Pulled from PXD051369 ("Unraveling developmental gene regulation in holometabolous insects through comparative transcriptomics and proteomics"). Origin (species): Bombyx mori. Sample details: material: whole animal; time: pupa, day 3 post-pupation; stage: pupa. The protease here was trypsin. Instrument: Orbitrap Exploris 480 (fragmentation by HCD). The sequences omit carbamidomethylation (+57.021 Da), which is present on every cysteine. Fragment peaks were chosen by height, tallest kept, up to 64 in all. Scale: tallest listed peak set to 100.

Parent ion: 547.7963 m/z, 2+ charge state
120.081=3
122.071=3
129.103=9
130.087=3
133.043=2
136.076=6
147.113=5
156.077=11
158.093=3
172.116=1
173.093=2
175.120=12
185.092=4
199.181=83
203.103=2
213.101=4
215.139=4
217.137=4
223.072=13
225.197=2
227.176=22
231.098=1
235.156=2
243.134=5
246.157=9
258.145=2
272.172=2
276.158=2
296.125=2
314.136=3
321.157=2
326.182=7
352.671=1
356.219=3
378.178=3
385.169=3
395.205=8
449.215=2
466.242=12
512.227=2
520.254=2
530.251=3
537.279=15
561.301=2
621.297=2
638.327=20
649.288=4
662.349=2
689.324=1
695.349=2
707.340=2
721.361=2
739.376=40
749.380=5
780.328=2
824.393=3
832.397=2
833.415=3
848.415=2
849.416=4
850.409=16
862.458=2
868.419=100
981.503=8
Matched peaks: 175.120 is y1 +R, 395.205 is y3 +GY, 466.242 is y4 +A, 537.279 is y5 +A, 638.327 is y6 +T, 739.376 is y7 +T, 868.419 is y8 +E, 981.503 is y9 +I, 227.176 is b2 +LI, 356.219 is b3 +E, 158.093 is y1-NH3, 321.157 is y2-NH3, 378.178 is y3-NH3, 449.215 is y4-NH3, 520.254 is y5-NH3, 621.297 is y6-NH3, 721.361 is y7-H2O, 850.409 is y8-H2O, 199.181 is a2, 173.093 is int TA, 185.092 is int TT-H2O, 203.103 is int TT, 215.139 is int IE-CO, 231.098 is int ET, 243.134 is int IE, 136.076 is Y immonium
Matches:
1. LIETTAAGYR	99%
Elemental formula: C48H79N13O16
Theoretical neutral mass: 1093.5768 Da
Share of listed intensity explained: 74%
Backbone bonds with an ion: 8 of 9
Protein match: Putative cuticle protein (BmorCPR68, C0H6R0)
Protein's organism: Bombyx mori
Measured neutral mass: 1093.578 Da
Residues the ladder does not order: G8-Y9